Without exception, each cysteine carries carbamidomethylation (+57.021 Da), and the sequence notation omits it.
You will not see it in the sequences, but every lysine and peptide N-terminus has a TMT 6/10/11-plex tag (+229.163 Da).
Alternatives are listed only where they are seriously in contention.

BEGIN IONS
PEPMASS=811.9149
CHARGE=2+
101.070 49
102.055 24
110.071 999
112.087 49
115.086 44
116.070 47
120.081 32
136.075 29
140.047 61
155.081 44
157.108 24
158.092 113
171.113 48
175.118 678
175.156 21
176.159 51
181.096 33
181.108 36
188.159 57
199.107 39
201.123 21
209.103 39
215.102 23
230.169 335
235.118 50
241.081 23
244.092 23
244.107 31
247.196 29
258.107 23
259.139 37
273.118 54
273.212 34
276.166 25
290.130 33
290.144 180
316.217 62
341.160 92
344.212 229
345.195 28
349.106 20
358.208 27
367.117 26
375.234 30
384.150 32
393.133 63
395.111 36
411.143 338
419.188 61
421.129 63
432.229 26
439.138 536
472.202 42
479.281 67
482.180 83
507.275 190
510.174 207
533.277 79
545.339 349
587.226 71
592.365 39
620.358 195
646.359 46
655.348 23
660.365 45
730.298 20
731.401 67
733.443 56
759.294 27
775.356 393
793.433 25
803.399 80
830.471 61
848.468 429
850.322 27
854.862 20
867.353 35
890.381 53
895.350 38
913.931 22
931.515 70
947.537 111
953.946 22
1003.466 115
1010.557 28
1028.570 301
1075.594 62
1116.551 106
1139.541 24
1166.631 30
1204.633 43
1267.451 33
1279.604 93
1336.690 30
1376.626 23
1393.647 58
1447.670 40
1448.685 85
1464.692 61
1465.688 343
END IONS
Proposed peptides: {"NYLLDVQEEVGD": "90%"}
Modifications: only the fixed ones; Elemental formula: C68[13C]4H112N15[15N]O26; Calculated mass: 1621.8038 Da; Bonds covered: 9 of 11; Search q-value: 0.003; Protein: FERM domain-containing protein (NEMVEDRAFT_v1g61432, A7S031); Organism: Nematostella vectensis; Neutral mass: 1621.815 Da; Termini: one end was not made by the enzyme
Fragment annotation: b5+ 848.468, whole tag 230.169, b1+ 344.212, b3+ 620.358, b2+ 507.275, y9+ 1003.466, b6+ 947.537, y10+ 1116.551, y11+ 1279.604, precursor-NH3++ 803.399, a2+ 479.281, b7+ 1075.594, a1+ 316.217, b4+ 733.443, y8+ 890.381, imm(Q) 101.070, b8+ 1204.633, DVQE internal 472.202, a3+ 592.365, y3+ 290.130, imm(Y) 136.075, imm(E) 102.055

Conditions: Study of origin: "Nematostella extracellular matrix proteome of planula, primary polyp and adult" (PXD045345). Sample organism: Nematostella vectensis. Sample conditions: material: decellularized mesoglea (extracellular matrix). Proteins were digested with trypsin. The mass spectrometer was Q Exactive.